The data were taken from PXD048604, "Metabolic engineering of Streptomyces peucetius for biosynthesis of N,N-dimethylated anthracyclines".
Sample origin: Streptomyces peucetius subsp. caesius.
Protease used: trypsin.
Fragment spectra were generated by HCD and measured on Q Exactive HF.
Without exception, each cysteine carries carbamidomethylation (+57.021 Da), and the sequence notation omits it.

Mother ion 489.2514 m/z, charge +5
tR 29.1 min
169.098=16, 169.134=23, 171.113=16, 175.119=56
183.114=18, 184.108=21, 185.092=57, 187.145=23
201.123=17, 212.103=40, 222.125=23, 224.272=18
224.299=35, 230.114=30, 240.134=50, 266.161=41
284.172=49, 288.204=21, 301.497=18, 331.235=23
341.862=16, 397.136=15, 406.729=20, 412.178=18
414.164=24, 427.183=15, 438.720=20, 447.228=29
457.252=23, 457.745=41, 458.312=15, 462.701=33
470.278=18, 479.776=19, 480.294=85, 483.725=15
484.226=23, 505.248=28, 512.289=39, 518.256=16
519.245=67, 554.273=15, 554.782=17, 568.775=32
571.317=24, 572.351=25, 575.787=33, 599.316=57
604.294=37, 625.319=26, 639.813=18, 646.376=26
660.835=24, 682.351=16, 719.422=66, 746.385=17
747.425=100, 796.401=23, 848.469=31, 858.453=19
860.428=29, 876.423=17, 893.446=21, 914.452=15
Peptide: ITAYHEGGHALVAAASPNSDPVHK
Probability correct: 0.90
PTMs: none
Chemical formula: C107H164N32O34
Calculated monoisotopic mass: 2441.2088 Da
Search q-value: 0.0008
Source protein: ATP-dependent zinc metalloprotease FtsH (ftsH, A0ABY6I9C2)
Measured neutral mass: 2441.221 Da
Ion assignments:
169.098=16 [unassigned], 169.134=23 [unassigned], 171.113=16 [unassigned], 175.119=56 [unassigned]
183.114=18 [unassigned], 184.108=21 [unassigned], 185.092=57 [unassigned], 187.145=23 [a2]
201.123=17 [unassigned], 212.103=40 [internal AAS-18], 222.125=23 [unassigned], 224.272=18 [unassigned]
224.299=35 [unassigned], 230.114=30 [internal AAS], 240.134=50 [unassigned], 266.161=41 [y2-18]
284.172=49 [y2], 288.204=21 [unassigned], 301.497=18 [unassigned], 331.235=23 [unassigned]
341.862=16 [unassigned], 397.136=15 [unassigned], 406.729=20 [unassigned], 412.178=18 [unassigned]
414.164=24 [internal PNSD], 427.183=15 [unassigned], 438.720=20 [unassigned], 447.228=29 [y8^2]
457.252=23 [unassigned], 457.745=41 [unassigned], 458.312=15 [unassigned], 462.701=33 [unassigned]
470.278=18 [unassigned], 479.776=19 [unassigned], 480.294=85 [y4], 483.725=15 [b9^2]
484.226=23 [unassigned], 505.248=28 [unassigned], 512.289=39 [unassigned], 518.256=16 [unassigned]
519.245=67 [b10^2], 554.273=15 [unassigned], 554.782=17 [unassigned], 568.775=32 [unassigned]
571.317=24 [unassigned], 572.351=25 [unassigned], 575.787=33 [b11^2], 599.316=57 [unassigned]
604.294=37 [unassigned], 625.319=26 [b12^2], 639.813=18 [unassigned], 646.376=26 [unassigned]
660.835=24 [b13^2], 682.351=16 [y6], 719.422=66 [unassigned], 746.385=17 [unassigned]
747.425=100 [unassigned], 796.401=23 [y7], 848.469=31 [unassigned], 858.453=19 [unassigned]
860.428=29 [unassigned], 876.423=17 [y8-17], 893.446=21 [y8], 914.452=15 [unassigned]